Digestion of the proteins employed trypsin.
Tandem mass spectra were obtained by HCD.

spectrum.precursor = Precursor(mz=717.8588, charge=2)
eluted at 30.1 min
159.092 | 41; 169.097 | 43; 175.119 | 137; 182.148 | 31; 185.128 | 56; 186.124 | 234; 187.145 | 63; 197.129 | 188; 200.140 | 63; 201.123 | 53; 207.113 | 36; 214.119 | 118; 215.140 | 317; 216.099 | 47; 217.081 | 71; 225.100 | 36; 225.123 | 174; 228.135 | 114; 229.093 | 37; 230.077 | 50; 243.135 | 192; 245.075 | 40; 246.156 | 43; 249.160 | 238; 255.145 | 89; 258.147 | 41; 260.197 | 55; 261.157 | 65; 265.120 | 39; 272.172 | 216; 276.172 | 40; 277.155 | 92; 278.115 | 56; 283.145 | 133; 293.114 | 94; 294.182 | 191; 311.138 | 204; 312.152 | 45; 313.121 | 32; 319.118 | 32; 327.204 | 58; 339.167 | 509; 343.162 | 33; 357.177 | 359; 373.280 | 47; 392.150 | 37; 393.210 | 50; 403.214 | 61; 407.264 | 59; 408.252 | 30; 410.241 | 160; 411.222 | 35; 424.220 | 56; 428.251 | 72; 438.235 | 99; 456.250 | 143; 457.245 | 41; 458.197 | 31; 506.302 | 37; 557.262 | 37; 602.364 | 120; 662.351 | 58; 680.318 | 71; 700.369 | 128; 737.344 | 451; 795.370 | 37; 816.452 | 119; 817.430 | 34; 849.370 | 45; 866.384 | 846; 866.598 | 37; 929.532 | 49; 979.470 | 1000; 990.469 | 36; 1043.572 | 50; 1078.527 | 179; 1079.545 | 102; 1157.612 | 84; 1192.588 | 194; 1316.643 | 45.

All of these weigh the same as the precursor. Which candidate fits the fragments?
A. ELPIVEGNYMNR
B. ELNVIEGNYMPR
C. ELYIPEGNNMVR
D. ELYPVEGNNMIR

Which one? B, ELNVIEGNYMPR.

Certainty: 99%
Ions assigned:
| m/z | ion |
|---|---|
| 175.119 | y1 |
| 186.124 | NV-28 internal |
| 200.140 | LN-28 internal |
| 214.119 | NV internal |
| 215.140 | a2 |
| 225.123 | b2-18 |
| 228.135 | LN internal |
| 243.135 | b2 |
| 255.145 | y2-17 |
| 272.172 | y2 |
| 278.115 | NY internal |
| 327.204 | LNV internal |
| 339.167 | b3-18 |
| 357.177 | b3 |
| 403.214 | y3 |
| 428.251 | a4 |
| 438.235 | b4-18 |
| 456.250 | b4 |
| 680.318 | y5 |
| 737.344 | y6 |
| 849.370 | y7-17 |
| 866.384 | y7 |
| 979.470 | y8 |
| 1078.527 | y9 |
| 1192.588 | y10 |